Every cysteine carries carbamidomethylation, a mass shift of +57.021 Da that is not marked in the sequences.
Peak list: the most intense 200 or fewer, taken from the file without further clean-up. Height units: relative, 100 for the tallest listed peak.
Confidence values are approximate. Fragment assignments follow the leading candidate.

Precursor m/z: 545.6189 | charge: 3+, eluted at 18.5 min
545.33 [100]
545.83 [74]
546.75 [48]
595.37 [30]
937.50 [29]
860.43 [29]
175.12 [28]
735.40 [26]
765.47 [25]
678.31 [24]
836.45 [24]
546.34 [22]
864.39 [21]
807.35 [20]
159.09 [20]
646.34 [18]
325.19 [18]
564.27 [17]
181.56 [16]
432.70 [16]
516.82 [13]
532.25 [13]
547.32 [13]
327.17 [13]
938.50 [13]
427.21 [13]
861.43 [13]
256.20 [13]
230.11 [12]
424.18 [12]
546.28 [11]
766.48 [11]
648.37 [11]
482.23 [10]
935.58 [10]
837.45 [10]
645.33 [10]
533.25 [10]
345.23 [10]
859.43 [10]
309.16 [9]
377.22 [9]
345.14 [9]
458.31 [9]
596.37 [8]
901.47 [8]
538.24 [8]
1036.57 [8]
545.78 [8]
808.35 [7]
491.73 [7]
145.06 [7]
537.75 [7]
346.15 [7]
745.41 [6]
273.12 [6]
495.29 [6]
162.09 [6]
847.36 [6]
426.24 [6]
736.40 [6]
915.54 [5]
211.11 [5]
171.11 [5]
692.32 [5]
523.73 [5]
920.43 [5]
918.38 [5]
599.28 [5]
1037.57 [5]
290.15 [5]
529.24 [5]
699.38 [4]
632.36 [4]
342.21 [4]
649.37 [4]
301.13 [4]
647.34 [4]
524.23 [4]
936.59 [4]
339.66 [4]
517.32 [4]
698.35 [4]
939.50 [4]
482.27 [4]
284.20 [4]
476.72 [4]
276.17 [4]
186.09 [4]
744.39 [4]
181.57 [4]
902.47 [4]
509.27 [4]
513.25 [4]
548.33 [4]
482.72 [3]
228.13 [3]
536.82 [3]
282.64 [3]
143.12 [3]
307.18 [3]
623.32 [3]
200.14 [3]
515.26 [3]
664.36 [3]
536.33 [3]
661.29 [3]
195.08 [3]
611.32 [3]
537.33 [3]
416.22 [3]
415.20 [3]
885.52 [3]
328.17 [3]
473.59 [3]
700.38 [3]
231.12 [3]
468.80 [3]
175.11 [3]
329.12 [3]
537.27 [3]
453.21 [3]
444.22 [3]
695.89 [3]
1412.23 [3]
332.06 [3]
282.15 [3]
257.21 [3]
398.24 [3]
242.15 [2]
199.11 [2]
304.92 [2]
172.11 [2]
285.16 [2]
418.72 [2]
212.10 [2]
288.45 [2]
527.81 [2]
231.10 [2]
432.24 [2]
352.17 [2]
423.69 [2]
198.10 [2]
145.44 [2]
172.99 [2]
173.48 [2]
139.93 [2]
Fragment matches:
mz,ion
175.12,y1
276.17,y2
377.22,y3
547.32,y4
648.37,y5
735.40,y6
836.45,y7
418.72,y7(2+)
937.50,y8
1036.57,y9
145.06,b2
273.12,b3
599.28,b6
698.35,b7
453.21,b5-H2O
309.16,int. QPT-H2O
327.17,int. QPT
426.24,int. PTQV
143.12,immonium K(ac)
328.17,int. QPT iso1
548.33,y4 iso1
649.37,y5 iso1
736.40,y6 iso1
837.45,y7 iso1
938.50,y8 iso1
939.50,y8 iso2
1037.57,y9 iso1
Best candidate: SGQPTQVTTSTK(+42.01)TTR, very strong
PTMs: acetylation on K12; Formula: C66H115N21O27; Explained intensity: 20%; Protein match: Protein MAM3 (MAM3, Q12296); Location: 562-576; Protein's organism: Saccharomyces cerevisiae; Stretches of unproven order: S1-G2, P4-Q6
Looks chimeric with: TQDVLGENGR, 2+, precursor 544.77. Ions: b2 230.11, b3 345.14, y5 532.25, y6 645.33, y8 859.43

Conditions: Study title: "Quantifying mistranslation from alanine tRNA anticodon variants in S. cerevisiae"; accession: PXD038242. The sample derives from Saccharomyces cerevisiae. Recorded for this sample: material: cells; medium: medium lacking leucine and uracil. Proteolysis was carried out with trypsin. Data were collected with HCD fragmentation on Orbitrap Eclipse.